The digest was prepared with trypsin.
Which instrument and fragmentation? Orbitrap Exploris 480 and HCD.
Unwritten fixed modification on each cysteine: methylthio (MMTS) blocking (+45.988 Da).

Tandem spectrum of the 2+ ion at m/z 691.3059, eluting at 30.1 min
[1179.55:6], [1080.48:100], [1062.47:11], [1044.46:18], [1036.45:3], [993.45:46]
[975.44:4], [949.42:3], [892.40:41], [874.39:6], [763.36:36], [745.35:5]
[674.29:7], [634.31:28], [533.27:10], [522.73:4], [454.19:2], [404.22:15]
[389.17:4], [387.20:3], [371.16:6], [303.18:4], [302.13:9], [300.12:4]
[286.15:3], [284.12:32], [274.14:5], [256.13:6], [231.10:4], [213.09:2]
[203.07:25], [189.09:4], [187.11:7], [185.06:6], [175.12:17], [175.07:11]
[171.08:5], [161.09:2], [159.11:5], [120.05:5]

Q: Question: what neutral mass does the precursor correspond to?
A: Using (m/z − 1.00728) × 2, the mass is 1380.597 Da.

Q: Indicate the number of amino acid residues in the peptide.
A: 12 residues long.

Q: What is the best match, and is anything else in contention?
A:
1) DSVSTEETETQR | 0.99

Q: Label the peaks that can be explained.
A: 159.11 -> int SV-CO, 161.09 -> int ST-CO, 171.08 -> int ST-H2O, 175.07 -> a2, 175.12 -> y1, 185.06 -> b2-H2O, 187.11 -> int SV, 189.09 -> int ST, 203.07 -> b2, 213.09 -> int TE-H2O, 231.10 -> int TE, 274.14 -> a3, 284.12 -> b3-H2O, 286.15 -> y2-NH3, 302.13 -> b3, 303.18 -> y2, 371.16 -> b4-H2O, 387.20 -> y3-NH3, 389.17 -> b4, 404.22 -> y3, 533.27 -> y4, 634.31 -> y5, 745.35 -> y6-H2O, 763.36 -> y6, 874.39 -> y7-H2O, 892.40 -> y7, 975.44 -> y8-H2O, 993.45 -> y8, 1062.47 -> y9-H2O, 1080.48 -> y9, 1179.55 -> y10